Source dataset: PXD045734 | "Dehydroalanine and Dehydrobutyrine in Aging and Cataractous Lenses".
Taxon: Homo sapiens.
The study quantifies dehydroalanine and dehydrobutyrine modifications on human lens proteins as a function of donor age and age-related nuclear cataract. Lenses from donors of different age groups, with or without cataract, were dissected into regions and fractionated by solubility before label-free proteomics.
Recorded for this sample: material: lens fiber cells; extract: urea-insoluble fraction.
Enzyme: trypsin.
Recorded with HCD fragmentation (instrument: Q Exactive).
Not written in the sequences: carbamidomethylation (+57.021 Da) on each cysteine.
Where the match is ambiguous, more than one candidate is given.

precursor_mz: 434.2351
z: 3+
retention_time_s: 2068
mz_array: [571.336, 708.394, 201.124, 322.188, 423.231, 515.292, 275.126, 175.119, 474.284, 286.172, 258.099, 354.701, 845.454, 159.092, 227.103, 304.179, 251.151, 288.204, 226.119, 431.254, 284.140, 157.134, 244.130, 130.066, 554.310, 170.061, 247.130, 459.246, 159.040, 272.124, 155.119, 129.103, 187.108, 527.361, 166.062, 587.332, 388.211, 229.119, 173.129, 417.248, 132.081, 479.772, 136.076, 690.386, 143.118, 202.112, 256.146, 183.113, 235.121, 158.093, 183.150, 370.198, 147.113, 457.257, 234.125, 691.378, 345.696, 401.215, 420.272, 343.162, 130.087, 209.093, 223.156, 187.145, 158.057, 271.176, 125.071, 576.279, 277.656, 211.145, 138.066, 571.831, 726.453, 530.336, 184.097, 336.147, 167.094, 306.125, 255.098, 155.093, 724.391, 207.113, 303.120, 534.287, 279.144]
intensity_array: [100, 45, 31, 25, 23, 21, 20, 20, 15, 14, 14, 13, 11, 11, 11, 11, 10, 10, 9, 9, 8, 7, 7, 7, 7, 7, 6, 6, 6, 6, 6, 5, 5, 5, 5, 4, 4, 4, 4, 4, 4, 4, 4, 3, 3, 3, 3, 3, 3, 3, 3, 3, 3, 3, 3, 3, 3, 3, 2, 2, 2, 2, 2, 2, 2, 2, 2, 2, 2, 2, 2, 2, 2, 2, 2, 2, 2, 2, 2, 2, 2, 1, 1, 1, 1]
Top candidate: (carb)-DIAIHHPWIR (good, 90%)
Precursor error: -0.1 ppm
Matched intensity: 65%
Bonds covered: 9 of 9
Protein's organism: Homo sapiens
Precursor neutral mass: 1299.683 Da
Assignments: y1 175.119, y2 288.204, y3 474.284, y4 571.336, y4²⁺ 286.172, y5 708.394, y5²⁺ 354.701, y6 845.454, y6²⁺ 423.231, y7²⁺ 479.772, y8²⁺ 515.292, y9²⁺ 571.831, b1 159.040, b2 272.124, b3 343.162, y1-NH3 158.093, y2-NH3 271.176, y3-NH3 457.257, y4-NH3 554.310, y4-NH3²⁺ 277.656, a2 244.130, internal-IH-CO 223.156, internal-HP 235.121, internal-HH-CO 247.130, internal-IH 251.151, internal-PW-CO 256.146, internal-HH 275.126, internal-PW 284.140, internal-AIH 322.188, internal-IHH 388.211, internal-AIHH 459.246, internal-HPWI 534.287, W immonium 159.092